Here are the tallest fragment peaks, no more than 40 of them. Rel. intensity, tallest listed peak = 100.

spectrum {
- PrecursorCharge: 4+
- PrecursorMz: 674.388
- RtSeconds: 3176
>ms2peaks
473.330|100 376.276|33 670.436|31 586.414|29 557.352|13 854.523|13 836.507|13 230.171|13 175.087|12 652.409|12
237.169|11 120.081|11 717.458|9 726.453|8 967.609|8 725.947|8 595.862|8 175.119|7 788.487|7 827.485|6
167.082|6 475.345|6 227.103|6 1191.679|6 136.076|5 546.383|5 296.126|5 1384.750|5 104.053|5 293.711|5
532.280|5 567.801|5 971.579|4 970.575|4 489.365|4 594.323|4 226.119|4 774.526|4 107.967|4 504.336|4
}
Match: (+229.16)-VLDLPSLSSQDPAGPSLAMLPK(+229.16) (probable)
PTMs: a TMT 6/10/11-plex tag on the N-terminus and a TMT 6/10/11-plex tag on K22; Chemical formula: C115[13C]8H206N26[15N]2O36S; Calculated monoisotopic mass: 2693.5079 Da; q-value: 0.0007; Protein: Inter alpha-trypsin inhibitor, heavy chain 4 (Itih4, F7EYF5); Protein positions: 700-721; Organism: Rattus norvegicus; Order not shown by the fragments: V1-D3, P5-S6, S8-D11, P12-L17
Matched peaks: 473.330 is y2, 376.276 is y1, 670.436 is b4, 586.414 is y3, 557.352 is b3, 854.523 is b6, 836.507 is b6-H2O, 230.171 is tag ion, 237.169 is y2²⁺, 717.458 is y4, 967.609 is b7, 788.487 is y5, 1384.750 is b11, 104.053 is immonium M, 293.711 is y3²⁺, 971.579 is y7-NH3, 226.119 is internal-PAG

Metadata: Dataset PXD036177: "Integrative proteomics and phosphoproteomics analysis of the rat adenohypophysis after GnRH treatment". The biological material was derived from Rattus norvegicus. Recorded for this sample: material: adenohypophysis; multiplexed conditions: negative control and GnRH (gonadorelin) treated. The digest was prepared with trypsin. MS/MS on Q Exactive HF, fragmentation by HCD.